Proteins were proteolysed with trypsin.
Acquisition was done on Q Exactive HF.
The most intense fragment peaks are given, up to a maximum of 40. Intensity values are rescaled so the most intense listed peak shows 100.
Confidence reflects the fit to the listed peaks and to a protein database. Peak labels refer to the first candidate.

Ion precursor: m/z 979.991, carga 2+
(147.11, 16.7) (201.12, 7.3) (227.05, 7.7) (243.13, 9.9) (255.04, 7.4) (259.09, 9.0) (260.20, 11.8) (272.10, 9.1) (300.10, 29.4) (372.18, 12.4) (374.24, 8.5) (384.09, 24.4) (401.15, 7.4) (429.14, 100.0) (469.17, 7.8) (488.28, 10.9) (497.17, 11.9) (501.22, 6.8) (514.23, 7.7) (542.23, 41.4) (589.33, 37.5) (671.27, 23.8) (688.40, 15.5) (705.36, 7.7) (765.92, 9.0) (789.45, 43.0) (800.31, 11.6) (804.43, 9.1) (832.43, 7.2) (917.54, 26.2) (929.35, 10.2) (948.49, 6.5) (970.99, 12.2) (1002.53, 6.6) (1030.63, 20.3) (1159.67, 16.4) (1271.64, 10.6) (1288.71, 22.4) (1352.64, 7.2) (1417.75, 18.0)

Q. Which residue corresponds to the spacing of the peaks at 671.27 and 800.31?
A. That is a gap of 129.04, so it matches glutamate (E) (residue mass 129.04).

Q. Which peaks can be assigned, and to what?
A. {"y1": 147.11, "y2": 260.20, "y3": 374.24, "y4": 488.28, "y5": 589.33, "y6": 688.40, "y7": 789.45, "y8": 917.54, "y9": 1030.63, "y10": 1159.67, "y11": 1288.71, "y12": 1417.75, "y13(2+)": 765.92, "b2": 300.10, "b3": 429.14, "b4": 542.23, "b5": 671.27, "b6": 800.31, "b7": 929.35, "b11-H2O": 1352.64, "a2": 272.10, "a3": 401.15, "a4": 514.23, "precursor-H2O(2+)": 970.99, "internal-TV": 201.12, "internal-EL": 243.13, "internal-EE": 259.09, "internal-ELE": 372.18, "internal-ELEE": 501.22}

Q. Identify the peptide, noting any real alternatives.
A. C(+125.05)AELEEELKTVTNNLK (99%)

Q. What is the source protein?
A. Tropomyosin alpha-1 chain (Tpm1, P04692), residues 190 to 205.